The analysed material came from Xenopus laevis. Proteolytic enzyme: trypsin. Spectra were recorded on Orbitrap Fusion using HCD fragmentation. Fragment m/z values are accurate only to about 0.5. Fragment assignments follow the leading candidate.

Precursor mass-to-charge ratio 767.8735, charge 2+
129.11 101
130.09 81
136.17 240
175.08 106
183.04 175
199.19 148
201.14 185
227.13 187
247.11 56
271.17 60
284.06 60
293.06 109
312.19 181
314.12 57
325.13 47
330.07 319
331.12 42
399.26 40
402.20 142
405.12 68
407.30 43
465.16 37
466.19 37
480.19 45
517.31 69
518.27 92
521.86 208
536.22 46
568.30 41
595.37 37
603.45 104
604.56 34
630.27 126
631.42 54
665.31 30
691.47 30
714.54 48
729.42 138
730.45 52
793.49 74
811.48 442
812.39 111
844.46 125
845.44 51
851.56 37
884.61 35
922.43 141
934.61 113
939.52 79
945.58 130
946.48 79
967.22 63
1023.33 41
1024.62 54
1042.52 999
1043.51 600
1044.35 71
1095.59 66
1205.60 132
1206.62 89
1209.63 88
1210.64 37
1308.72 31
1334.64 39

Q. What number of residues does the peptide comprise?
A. Peptide length = 13 residues.

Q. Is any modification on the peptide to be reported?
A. Nope.

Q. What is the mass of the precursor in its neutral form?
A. A neutral mass of 1533.732 Da follows from (m/z − 1.00728) × 2.

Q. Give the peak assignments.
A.
mz,ion
136.17,imm. Y
175.08,y1
183.04,b2-18
201.14,b2
312.19,b3-18
330.07,b3
402.20,y3
465.16,a4
517.31,y4
521.86,y9^2
603.45,y10^2
630.27,y5
631.42,y5 iso1
729.42,y6
730.45,y6 iso1
844.46,y7
845.44,y7 iso1
945.58,y8
946.48,y8 iso1
1024.62,y9-18
1042.52,y9
1043.51,y9 iso1
1205.60,y10
1206.62,y10 iso1
1334.64,y11

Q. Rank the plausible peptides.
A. EAEYPTDVLDQVR [firm]

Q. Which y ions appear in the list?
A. y1, y3, y4, y5, y6, y7, y8, y9, y10 and y11.

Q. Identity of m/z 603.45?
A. That peak, m/z 603.45, is y10^2: the last 10 residues (YPTDVLDQVR), charge 2+.

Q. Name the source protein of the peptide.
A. Splicing factor 3A subunit 1 (sf3a1.L, Q6GPA9), residues 225 to 237.

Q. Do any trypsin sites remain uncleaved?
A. No missed sites.